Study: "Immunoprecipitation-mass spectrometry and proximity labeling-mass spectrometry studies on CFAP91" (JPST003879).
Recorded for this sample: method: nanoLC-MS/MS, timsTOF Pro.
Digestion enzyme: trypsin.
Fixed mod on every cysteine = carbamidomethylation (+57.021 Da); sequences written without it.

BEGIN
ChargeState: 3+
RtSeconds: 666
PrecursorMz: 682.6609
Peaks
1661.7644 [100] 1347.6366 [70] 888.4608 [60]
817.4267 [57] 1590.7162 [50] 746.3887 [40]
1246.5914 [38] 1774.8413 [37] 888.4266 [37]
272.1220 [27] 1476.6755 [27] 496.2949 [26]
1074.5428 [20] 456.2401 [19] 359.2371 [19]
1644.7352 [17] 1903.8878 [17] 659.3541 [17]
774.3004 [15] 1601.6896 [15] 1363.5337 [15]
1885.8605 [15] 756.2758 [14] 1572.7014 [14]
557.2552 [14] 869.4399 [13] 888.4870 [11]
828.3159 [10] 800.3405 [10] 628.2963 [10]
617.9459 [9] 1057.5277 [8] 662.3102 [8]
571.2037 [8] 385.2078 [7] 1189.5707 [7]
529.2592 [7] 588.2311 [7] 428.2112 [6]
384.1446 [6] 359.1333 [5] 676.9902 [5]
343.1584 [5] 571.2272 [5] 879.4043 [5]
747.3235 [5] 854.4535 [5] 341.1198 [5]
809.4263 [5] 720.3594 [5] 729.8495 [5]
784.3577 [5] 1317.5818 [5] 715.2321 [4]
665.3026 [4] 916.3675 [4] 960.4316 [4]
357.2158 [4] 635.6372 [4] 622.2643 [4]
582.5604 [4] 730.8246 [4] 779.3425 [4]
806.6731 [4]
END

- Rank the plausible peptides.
  * AAEIANETGDWAASYHLAR	99%

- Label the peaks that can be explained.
  y3 +LAR 359.2371 | y4 +H 496.2949 | y5 +Y 659.3541 | y6 +S 746.3887 | y7 +A 817.4267 | y8 +A 888.4608 | y9 +W 1074.5428 | y10 +D 1189.5707 | y11 +G 1246.5914 | y12 +T 1347.6366 | y13 +E 1476.6755 | y14 +N 1590.7162 | y15 +A 1661.7644 | y16 +I 1774.8413 | y17 +E 1903.8878 | b3 +AAE 272.1220 | b4 +I 385.2078 | b5 +A 456.2401 | y9-NH3²⁺ 529.2592 | y14-H2O 1572.7014 | y15-NH3 1644.7352 | y16-NH3²⁺ 879.4043 | y17-H2O 1885.8605 | internal GDW 359.1333 | internal EIAN 428.2112

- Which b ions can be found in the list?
  b3, b4 and b5.